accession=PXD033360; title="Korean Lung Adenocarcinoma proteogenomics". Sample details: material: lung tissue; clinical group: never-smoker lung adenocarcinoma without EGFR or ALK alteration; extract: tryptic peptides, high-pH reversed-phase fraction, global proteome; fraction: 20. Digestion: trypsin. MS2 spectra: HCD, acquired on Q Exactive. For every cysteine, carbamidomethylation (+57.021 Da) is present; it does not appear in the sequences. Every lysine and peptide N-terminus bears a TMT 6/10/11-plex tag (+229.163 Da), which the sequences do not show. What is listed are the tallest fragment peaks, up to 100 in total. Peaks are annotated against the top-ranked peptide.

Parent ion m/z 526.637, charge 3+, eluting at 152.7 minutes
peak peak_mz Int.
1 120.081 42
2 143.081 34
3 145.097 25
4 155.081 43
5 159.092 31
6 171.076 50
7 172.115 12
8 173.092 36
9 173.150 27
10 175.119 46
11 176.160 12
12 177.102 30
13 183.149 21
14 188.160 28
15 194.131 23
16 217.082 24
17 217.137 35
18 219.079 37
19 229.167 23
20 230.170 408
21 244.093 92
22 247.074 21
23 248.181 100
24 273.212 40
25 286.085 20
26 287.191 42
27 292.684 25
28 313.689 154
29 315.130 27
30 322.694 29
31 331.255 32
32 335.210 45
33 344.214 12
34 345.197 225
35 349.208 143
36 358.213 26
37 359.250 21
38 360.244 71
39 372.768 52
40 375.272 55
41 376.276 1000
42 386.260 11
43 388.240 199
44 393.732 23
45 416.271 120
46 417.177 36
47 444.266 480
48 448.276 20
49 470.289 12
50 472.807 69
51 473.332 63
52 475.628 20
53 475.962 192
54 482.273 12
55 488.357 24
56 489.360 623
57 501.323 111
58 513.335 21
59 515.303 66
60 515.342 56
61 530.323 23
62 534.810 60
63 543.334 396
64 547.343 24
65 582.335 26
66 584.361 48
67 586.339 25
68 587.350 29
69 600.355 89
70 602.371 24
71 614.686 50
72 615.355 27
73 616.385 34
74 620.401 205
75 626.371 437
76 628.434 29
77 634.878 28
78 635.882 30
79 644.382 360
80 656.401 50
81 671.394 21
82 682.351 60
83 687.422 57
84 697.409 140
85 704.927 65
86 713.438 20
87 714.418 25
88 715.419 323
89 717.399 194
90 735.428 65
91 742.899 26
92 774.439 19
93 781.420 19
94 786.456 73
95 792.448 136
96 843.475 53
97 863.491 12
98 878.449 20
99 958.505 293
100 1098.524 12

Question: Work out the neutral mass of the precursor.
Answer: 1576.889 Da; that is (m/z − 1.00728) times 3.

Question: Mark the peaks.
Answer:
y1 +K 376.276
y2 +L 489.360
y3 +M 620.401
y4 +D 735.428
y5 +G 792.448
y6 +A 863.491
b1 +D 345.197
b2 +V 444.266
b3 +V 543.334
b4 +T 644.382
b5 +A 715.419
b6 +A 786.456
b7 +G 843.475
b8 +D 958.505
y1-NH3 359.250
y5-H2O 774.439
b4-H2O 626.371
b5-H2O 697.409
a2 416.271
a3 515.342
a4 616.385
a5 687.422
AA internal 143.081
TA-CO internal 145.097
TA-H2O internal 155.081
TA internal 173.092
DM-CO internal 219.079
AGD internal 244.093
DM internal 247.074
AAGD internal 315.130
GDML internal 417.177
whole tag 230.170

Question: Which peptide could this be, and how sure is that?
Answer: DVVTAAGDMLK
Assignment confidence: 99%

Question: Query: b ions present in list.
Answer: b1, b2, b3, b4, b5, b6, b7 and b8.